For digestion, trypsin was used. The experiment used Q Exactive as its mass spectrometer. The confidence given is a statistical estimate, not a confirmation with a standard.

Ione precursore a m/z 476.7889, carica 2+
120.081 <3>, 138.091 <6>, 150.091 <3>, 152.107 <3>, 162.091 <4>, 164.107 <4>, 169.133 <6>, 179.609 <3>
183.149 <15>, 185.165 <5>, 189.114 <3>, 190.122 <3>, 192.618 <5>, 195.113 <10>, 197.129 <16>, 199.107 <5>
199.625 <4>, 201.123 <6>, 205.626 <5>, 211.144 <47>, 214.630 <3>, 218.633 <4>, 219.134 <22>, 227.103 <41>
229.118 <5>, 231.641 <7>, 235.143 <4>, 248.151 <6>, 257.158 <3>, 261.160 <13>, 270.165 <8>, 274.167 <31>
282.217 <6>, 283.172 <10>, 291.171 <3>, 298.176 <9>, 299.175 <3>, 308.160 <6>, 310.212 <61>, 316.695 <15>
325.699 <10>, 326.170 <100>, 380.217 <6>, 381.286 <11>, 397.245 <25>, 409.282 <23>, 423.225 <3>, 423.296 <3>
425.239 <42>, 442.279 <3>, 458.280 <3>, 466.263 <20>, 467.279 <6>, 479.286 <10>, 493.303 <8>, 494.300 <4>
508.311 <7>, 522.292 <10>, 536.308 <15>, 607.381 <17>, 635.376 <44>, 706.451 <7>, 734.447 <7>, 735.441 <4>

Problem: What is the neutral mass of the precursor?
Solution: 951.563 Da, which is the difference m/z − 1.00728 multiplied by 2.

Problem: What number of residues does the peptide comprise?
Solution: The peptide is 9 residues long.

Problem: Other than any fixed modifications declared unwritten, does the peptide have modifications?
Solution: No, none.

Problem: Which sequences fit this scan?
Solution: VPDLIPVIS (95%)

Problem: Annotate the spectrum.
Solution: 169.133: a2, 197.129: b2, 201.123: y2-H2O, 219.134: y2, 310.212: IPV internal, 326.170: PDL internal, 397.245: y4-H2O, 423.296: LIPV internal, 425.239: b4, 536.308: PDLIP internal, 607.381: a6, 635.376: b6, 706.451: a7, 734.447: b7

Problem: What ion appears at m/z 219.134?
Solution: The signal at m/z 219.134 is annotated y2: the last 2 residues (IS), charge 1+.